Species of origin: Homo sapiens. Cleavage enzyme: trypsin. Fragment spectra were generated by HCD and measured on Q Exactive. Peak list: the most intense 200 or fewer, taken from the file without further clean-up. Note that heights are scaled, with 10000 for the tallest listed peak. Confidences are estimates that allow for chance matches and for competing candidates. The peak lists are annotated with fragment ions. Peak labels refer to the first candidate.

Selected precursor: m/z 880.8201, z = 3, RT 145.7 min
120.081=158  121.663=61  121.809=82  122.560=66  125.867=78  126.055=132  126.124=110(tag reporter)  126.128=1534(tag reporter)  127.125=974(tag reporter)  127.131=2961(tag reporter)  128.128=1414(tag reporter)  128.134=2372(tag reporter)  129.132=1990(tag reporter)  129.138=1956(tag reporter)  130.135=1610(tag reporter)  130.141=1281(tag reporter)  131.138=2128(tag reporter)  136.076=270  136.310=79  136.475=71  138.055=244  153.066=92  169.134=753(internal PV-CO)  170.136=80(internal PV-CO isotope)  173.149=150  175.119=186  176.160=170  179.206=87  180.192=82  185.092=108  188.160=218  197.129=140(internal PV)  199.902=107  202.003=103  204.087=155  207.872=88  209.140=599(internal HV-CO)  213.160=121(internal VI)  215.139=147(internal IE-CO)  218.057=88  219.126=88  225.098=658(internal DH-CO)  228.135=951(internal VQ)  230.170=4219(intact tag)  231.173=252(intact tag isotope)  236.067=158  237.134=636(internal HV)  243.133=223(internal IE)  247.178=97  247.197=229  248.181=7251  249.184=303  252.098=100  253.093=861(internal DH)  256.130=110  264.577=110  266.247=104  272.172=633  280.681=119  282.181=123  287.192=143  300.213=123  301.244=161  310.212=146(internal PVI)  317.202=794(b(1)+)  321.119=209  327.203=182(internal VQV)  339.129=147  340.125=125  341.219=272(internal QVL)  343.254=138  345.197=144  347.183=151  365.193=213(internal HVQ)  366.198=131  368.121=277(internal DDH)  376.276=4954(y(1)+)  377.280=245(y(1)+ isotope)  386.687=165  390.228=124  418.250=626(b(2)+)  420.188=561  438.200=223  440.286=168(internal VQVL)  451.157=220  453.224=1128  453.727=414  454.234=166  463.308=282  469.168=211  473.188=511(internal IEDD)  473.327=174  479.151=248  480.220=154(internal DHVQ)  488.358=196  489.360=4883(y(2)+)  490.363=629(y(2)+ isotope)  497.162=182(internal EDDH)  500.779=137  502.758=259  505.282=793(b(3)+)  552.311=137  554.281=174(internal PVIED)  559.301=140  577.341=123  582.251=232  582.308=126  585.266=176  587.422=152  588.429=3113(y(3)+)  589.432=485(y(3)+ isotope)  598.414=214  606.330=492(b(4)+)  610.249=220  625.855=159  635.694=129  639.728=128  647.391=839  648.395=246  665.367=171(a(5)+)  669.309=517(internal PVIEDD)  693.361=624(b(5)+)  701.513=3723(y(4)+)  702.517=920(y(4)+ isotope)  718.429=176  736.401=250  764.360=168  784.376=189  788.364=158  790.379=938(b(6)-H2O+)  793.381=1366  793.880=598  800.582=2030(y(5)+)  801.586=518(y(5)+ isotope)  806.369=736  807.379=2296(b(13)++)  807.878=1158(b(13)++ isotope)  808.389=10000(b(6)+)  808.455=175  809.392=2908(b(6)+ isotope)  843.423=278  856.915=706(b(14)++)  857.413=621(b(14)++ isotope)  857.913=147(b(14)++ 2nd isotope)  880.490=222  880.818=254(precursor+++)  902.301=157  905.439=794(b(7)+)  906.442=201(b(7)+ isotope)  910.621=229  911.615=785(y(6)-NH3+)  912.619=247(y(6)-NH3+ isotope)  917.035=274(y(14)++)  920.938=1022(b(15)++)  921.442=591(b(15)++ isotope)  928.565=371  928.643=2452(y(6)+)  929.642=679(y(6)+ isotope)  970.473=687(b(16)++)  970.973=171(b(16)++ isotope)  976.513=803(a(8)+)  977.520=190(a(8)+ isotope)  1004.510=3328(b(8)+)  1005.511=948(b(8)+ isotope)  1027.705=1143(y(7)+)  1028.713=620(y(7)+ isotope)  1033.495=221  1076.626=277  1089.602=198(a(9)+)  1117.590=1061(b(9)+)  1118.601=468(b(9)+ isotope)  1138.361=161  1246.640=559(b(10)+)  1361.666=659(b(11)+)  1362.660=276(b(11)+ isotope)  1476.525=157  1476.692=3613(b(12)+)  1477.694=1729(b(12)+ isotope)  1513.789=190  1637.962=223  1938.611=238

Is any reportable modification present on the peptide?
Yes, namely a TMT 6/10/11-plex tag on the N-terminus and a TMT 6/10/11-plex tag on K20.

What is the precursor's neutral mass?
The m/z less the proton mass (1.00728), all multiplied by 3, is 2639.438 Da.

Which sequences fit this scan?
[+229.1629]-STSTSDPVIEDDHVQVLVLK[+229.1629]
Confidence: confident

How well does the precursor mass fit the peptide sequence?
Taking 880.8214 as the calculated m/z, the error equals -1.5 ppm.

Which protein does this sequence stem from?
F-box only protein 38 (FBXO38, Q6PIJ6), residues 904 to 923.

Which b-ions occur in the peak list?
b1, b2, b3, b4, b5, b6, b7, b8, b9, b10, b11, b12, b13, b14, b15 and b16.